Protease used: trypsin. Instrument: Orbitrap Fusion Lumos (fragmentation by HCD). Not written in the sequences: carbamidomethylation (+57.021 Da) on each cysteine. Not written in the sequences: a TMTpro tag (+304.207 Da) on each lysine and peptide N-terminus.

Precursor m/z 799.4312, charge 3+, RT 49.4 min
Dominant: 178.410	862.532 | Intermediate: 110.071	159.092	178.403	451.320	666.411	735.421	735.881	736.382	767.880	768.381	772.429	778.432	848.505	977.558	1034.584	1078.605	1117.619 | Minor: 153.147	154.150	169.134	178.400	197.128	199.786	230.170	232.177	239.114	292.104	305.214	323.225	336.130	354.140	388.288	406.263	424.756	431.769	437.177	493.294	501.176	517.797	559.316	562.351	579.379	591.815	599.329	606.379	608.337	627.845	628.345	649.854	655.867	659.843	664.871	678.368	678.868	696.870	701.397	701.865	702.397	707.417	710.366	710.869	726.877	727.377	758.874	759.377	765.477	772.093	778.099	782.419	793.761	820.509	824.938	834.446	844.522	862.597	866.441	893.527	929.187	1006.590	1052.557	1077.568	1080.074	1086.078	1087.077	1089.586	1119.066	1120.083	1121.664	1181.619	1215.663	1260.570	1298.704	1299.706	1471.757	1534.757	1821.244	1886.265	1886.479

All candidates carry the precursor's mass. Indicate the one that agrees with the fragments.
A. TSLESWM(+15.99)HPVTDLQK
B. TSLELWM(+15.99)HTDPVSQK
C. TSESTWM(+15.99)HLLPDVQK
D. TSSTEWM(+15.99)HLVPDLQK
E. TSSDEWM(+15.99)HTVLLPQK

It is B, TSLELWM(+15.99)HTDPVSQK. Count the b and y ions that match: 6 for A, 21 for B, 4 for C, 4 for D and 4 for E.

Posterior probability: 99%
Peaks accounted for:
- immonium H, 110.071
- immonium W, 159.092
- int PV-CO, 169.134
- int PV, 197.128
- int HT, 239.114
- tag ion, 305.214
- int HTD-H2O, 336.130
- int HTD, 354.140
- b1, 406.263
- y5++, 431.769
- y1, 451.320
- b2, 493.294
- int M(+15.99)HTD, 501.176
- y2-NH3, 562.351
- y2, 579.379
- y8-H2O++, 599.329
- b3, 606.379
- y8++, 608.337
- b8++, 659.843
- y3, 666.411
- b9++, 710.366
- b4, 735.421
- b10-H2O++, 758.874
- b10-H2O++ isotope, 759.377
- y4, 765.477
- b10++, 767.880
- b10++ isotope, 768.381
- precursor-CH4SO+++, 778.099
- precursor-NH3+++, 793.761
- a5, 820.509
- y5-H2O, 844.522
- b5, 848.505
- y5, 862.532
- y6, 977.558
- a6, 1006.590
- b6, 1034.584
- y7, 1078.605
- b7-CH4SO, 1117.619
- b7, 1181.619
- y8, 1215.663
- y9-CH4SO, 1298.704
- y9-CH4SO isotope, 1299.706
- b10, 1534.757